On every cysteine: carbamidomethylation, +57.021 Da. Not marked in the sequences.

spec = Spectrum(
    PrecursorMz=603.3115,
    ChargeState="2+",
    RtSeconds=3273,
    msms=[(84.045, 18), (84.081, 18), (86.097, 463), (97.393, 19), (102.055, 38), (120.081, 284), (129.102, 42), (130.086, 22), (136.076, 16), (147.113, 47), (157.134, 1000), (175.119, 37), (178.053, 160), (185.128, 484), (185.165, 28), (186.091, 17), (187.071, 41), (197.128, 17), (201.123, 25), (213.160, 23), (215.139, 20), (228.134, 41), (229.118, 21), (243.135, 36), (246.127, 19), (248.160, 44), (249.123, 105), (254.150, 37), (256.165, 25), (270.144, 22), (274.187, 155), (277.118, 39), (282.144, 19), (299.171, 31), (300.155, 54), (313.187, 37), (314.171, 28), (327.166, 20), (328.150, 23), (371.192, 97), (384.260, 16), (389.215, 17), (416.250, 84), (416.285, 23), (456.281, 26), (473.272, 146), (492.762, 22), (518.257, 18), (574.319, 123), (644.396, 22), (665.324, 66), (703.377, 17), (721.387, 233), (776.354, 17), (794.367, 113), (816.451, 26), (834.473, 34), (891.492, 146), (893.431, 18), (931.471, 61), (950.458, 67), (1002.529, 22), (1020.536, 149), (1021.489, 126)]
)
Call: AIAGVEFEDVR (prob. 0.99)
Modified residues: none
Elemental formula: C53H84N14O18
Calculated monoisotopic mass: 1204.6088 Da
Bonds covered: 9 of 10
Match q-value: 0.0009
Protein: glutathione transferase (PLOB_00030717, A0ABN8RZH2)
Residues: 176-186
Measured neutral mass: 1204.608 Da
Residues whose order the peaks leave open: A1-I2
Peaks accounted for: 175.119 y1, 274.187 y2, 389.215 y3, 518.257 y4, 665.324 y5, 794.367 y6, 893.431 y7, 950.458 y8, 1021.489 y9, 185.128 b2, 256.165 b3, 313.187 b4, 776.354 y6-H2O, 157.134 a2, 201.123 int VE-CO, 228.134 int AGV, 229.118 int VE, 249.123 int EF-CO, 277.118 int EF, 84.045 immonium E-H2O, 86.097 immonium L/I, 102.055 immonium E, 120.081 immonium F

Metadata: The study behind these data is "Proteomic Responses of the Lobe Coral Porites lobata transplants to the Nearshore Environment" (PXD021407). Organism of origin: Porites lobata. The sample: material: coral fragment; extract: host S9 post-mitochondrial protein fraction, tryptic digest. The protease here was trypsin. Spectra were recorded on Q Exactive using HCD fragmentation.